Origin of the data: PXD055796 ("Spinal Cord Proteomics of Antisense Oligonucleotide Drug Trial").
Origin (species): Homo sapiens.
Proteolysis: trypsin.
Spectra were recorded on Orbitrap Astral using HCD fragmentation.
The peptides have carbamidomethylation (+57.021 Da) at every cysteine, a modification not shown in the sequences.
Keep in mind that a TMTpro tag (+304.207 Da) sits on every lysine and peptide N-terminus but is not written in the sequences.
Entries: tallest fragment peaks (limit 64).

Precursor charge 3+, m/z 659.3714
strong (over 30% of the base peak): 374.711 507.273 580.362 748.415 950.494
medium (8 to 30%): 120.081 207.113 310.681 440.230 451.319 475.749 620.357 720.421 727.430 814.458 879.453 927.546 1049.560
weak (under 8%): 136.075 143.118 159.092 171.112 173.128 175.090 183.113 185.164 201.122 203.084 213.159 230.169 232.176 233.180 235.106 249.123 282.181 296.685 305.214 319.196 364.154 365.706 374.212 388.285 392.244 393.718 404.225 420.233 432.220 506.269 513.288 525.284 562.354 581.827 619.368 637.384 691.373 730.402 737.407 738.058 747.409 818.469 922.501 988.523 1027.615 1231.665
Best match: SDLQMAVLSFEK
Confidence: 99%
Chemical formula: C76[13C]14H148N16[15N]4O26S; Explained intensity: 70%; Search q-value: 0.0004; Species: Homo sapiens; Measured neutral mass: 1975.092 Da
Peak assignments: 748.42 is b4, 580.36 is y2, 507.27 is b2, 950.49 is b6, 451.32 is y1, 620.36 is b3, 814.46 is y4, 727.43 is y3, 879.45 is b5, 120.08 is immonium F, 927.55 is y5, 720.42 is a4, 207.11 is internal SF-CO, 1049.56 is b7, 562.35 is y2-H2O, 305.21 is whole tag, 185.16 is internal VL-CO, 203.08 is internal MA, 175.09 is internal MA-CO, 171.11 is internal AV, 173.13 is internal LS-CO, 201.12 is internal LS, 143.12 is internal AV-CO, 392.24 is b1, 922.50 is a6, 235.11 is internal SF, 213.16 is internal VL, 183.11 is internal LS-H2O, 1231.67 is b9-H2O, 730.40 is b4-H2O